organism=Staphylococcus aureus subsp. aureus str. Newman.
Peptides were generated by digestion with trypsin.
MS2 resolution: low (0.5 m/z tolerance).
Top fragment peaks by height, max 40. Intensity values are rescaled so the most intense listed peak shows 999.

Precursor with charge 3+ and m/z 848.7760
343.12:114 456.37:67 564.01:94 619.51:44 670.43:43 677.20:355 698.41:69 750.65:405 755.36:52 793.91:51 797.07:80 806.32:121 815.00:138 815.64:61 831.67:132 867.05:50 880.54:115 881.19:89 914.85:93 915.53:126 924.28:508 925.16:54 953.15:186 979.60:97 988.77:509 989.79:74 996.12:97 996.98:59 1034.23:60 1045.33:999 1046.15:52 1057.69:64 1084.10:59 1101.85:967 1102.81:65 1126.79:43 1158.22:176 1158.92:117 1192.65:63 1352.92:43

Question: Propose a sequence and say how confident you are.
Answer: NDIILESMEFPEPVIHLSVEPK(+8.01)
Conf.: secure, 99%

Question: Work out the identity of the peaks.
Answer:
mz,ion
343.12,b3
456.37,b4
564.01,y10++
619.51,y11-H2O++
670.43,a6
677.20,y12++
698.41,b6
750.65,y13++
806.32,y14-H2O++ or y14-NH3++
815.00,y14++
880.54,y15++
914.85,y16-H2O++
924.28,y16++
979.60,y17-H2O++
988.77,y17++
1045.33,y18++ or b9
1101.85,y19++
1126.79,y10
1158.22,y20++
1192.65,b10
1352.92,y12

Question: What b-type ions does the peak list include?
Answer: b3, b4, b6 and b10.

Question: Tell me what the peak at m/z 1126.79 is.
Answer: m/z: 1126.79 | Ion: y10 | Description: the last 10 residues (PVIHLSVEPK), charge 1+

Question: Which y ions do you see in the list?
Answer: y10, y12, y13, y14, y15, y16, y17, y19 and y20.